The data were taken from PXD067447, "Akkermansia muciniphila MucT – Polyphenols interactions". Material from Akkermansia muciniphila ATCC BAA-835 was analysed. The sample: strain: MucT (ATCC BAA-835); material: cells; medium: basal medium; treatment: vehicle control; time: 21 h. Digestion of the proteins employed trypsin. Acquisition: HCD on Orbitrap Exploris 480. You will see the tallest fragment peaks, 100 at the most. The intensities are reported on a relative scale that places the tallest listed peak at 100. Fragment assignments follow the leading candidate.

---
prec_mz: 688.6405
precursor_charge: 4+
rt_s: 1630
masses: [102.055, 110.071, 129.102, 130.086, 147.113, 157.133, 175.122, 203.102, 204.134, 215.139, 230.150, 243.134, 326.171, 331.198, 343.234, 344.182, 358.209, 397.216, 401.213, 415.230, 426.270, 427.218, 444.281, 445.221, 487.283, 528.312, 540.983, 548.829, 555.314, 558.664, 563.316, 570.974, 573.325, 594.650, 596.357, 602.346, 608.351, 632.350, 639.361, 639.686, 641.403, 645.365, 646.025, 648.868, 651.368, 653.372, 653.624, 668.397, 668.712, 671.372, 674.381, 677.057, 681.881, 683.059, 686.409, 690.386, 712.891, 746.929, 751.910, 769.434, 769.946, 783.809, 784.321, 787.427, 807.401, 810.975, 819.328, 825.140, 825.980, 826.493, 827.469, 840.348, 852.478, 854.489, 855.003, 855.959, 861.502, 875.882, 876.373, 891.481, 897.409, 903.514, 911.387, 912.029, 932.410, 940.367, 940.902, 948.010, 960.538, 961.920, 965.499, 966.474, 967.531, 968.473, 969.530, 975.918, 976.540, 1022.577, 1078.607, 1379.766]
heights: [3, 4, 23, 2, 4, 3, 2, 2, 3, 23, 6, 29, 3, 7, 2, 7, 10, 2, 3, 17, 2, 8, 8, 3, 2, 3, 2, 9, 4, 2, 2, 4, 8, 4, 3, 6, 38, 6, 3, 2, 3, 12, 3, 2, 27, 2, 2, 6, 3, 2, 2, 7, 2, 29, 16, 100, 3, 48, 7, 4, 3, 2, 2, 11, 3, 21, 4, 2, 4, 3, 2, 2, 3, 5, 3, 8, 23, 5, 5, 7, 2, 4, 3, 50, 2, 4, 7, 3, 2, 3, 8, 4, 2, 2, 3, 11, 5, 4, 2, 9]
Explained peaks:
- 175.122: y1
- 401.213: y3
- 807.401: y7
- 558.664: b15+++
- 596.357: b16+++
- 651.368: y12-H2O++
- 102.055: immonium E
- 110.071: immonium H
Proposed peptide: AAHSDIPFKRLPVKIIGTGSYVPER, probability 0.45; something else, probability 0.55
Likely interfering peptide: IETTKIPADRIGELIGPGGK (3+), giving y1 147.113, y2 204.134, b2 243.134, b3 344.182, y4 358.209, y5 415.230, y6 528.312, b5 573.325, b6 686.409, b8 854.489, y14 1379.766